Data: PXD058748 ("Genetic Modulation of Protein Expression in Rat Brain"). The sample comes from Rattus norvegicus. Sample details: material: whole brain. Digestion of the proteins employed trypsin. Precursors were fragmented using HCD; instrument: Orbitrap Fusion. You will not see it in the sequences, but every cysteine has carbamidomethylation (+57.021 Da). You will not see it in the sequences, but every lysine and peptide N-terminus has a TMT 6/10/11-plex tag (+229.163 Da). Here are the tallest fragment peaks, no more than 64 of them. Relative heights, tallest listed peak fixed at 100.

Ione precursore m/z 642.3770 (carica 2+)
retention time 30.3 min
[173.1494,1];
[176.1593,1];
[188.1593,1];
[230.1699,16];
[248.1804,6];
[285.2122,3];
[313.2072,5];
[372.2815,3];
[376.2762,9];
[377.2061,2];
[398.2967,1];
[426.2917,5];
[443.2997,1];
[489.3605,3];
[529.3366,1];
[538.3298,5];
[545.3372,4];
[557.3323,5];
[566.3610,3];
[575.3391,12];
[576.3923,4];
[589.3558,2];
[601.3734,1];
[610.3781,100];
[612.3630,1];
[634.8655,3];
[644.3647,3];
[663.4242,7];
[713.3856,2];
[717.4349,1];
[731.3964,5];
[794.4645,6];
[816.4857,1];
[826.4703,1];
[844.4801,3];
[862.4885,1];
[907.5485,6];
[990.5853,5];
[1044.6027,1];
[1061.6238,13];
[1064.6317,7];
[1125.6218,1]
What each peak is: 376.2762 is y1, 489.3605 is y2, 576.3923 is y3, 663.4242 is y4, 794.4645 is y5, 907.5485 is y6, 377.2061 is b1, 426.2917 is b2-CH4SO, 557.3323 is b3-CH4SO, 644.3647 is b4-CH4SO, 731.3964 is b5-CH4SO, 844.4801 is b6-CH4SO, 610.3781 is prec-CH4SO++, 230.1699 is cleaved tag
Putative peptide: M[Oxidation]LMSSIK (fairly high, 90%)
Chemical formula: C50[13C]8H104N10[15N]2O15S2 | Calculated mass: 1282.7395 Da | Intensity explained: 66% | Residues the ladder does not order: none